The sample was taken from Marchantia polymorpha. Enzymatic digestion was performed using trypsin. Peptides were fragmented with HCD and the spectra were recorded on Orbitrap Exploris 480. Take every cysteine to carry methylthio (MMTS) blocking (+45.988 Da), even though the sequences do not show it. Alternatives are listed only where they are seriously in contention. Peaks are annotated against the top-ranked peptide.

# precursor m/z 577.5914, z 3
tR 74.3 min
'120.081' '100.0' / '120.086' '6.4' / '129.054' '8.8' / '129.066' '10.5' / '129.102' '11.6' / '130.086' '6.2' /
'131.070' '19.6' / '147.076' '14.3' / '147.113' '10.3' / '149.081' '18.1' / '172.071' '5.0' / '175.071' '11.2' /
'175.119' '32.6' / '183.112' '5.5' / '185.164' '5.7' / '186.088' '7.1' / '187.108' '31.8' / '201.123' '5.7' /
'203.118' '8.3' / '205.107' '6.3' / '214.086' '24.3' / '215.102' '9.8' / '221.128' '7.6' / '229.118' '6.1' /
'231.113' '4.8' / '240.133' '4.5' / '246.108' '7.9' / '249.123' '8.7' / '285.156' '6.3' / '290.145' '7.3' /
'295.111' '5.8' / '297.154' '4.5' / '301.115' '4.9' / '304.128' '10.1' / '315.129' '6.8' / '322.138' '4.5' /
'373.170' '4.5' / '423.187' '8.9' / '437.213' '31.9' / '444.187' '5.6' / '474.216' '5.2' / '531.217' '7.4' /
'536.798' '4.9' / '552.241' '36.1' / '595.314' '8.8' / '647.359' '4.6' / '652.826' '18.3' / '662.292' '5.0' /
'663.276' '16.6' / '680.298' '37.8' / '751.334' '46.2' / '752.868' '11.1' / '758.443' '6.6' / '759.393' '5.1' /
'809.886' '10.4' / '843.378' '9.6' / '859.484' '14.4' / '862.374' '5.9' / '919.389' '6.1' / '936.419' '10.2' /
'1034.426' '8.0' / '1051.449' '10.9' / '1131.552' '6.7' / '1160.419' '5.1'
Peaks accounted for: [(175.119, "y(1) +R"), (290.145, "y(2) +D"), (437.213, "y(3) +F"), (552.241, "y(4) +D"), (680.298, "y(5) +Q"), (751.334, "y(6) +A"), (936.419, "y(8) +GQ"), (175.071, "b(2) +SS"), (322.138, "b(3) +F"), (423.187, "b(4) +T"), (662.292, "y(5)-H2O"), (663.276, "y(5)-NH3"), (862.374, "y(7)-NH3"), (919.389, "y(8)-NH3"), (304.128, "b(3)-H2O"), (147.076, "a(2)"), (183.112, "internal SL-H2O"), (186.088, "internal GQ"), (201.123, "internal SL"), (221.128, "internal FT-CO"), (229.118, "internal LD"), (231.113, "internal FT-H2O"), (246.108, "internal TGS"), (249.123, "internal FT"), (301.115, "internal DGQ"), (315.129, "internal AQD"), (373.170, "internal GSLD"), (120.081, "immonium F")]
Proposed peptide: SSFTGSLDGQAQDFDR
How sure: secure
PTMs: none
Chemical formula: C72H107N21O29
Calculated monoisotopic mass: 1729.7544 Da
Mass error: -1.1 ppm
Matched intensity: 57%
Backbone bonds with an ion: 10 of 15
Measured neutral mass: 1729.752 Da
Stretches of unproven order: G5-D8, G9-Q10